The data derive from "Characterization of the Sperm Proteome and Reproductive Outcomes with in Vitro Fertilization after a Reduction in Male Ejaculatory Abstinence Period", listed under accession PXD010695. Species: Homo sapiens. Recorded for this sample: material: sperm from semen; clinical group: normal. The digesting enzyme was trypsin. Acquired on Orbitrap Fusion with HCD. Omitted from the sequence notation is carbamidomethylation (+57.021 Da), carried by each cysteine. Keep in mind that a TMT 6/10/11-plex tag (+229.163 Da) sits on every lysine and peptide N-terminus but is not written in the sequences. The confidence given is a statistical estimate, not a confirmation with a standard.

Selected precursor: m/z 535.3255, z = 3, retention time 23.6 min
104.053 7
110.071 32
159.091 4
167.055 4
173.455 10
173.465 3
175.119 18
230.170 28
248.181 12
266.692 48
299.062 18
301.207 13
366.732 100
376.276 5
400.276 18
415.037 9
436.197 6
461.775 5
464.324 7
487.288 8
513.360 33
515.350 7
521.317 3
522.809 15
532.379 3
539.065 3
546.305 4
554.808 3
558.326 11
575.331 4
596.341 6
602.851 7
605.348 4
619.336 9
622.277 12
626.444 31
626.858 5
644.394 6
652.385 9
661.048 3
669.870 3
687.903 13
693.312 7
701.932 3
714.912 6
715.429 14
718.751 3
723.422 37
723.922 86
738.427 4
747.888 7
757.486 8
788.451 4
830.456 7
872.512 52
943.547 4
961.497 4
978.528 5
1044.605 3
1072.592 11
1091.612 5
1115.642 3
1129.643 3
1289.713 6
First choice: AVLLMDAEKR 99%
PTMs: only the fixed ones | Formula: C65[13C]8H128N16[15N]2O19S | Calculated mass: 1602.9533 Da | Error: +0.9 ppm | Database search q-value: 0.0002 | Source protein: E3 ubiquitin-protein ligase NEDD4-like (NEDD4L, Q96PU5) | Protein positions: 886-895 | Protein's organism: Homo sapiens | Residues the ladder does not order: none
Ions assigned:
104.053 7 M immonium
110.071 32 ?
159.091 4 ?
167.055 4 ?
173.455 10 ?
173.465 3 ?
175.119 18 y1
230.170 28 whole tag
248.181 12 ?
266.692 48 y2++
299.062 18 ?
301.207 13 b1
366.732 100 y4++
376.276 5 ?
400.276 18 b2
415.037 9 ?
436.197 6 ?
461.775 5 ?
464.324 7 ?
487.288 8 ?
513.360 33 b3
515.350 7 y2-NH3
521.317 3 ?
522.809 15 ?
532.379 3 y2
539.065 3 ?
546.305 4 y7++
554.808 3 ?
558.326 11 ?
575.331 4 ?
596.341 6 ?
602.851 7 y8++
605.348 4 ?
619.336 9 ?
622.277 12 ?
626.444 31 b4
626.858 5 ?
644.394 6 y3-NH3
652.385 9 y9++
661.048 3 ?
669.870 3 ?
687.903 13 ?
693.312 7 ?
701.932 3 ?
714.912 6 ?
715.429 14 b9++
718.751 3 ?
723.422 37 ?
723.922 86 ?
738.427 4 ?
747.888 7 ?
757.486 8 b5
788.451 4 ?
830.456 7 y5-NH3
872.512 52 b6
943.547 4 b7
961.497 4 y6-NH3
978.528 5 y6
1044.605 3 ?
1072.592 11 b8
1091.612 5 y7
1115.642 3 ?
1129.643 3 ?
1289.713 6 ?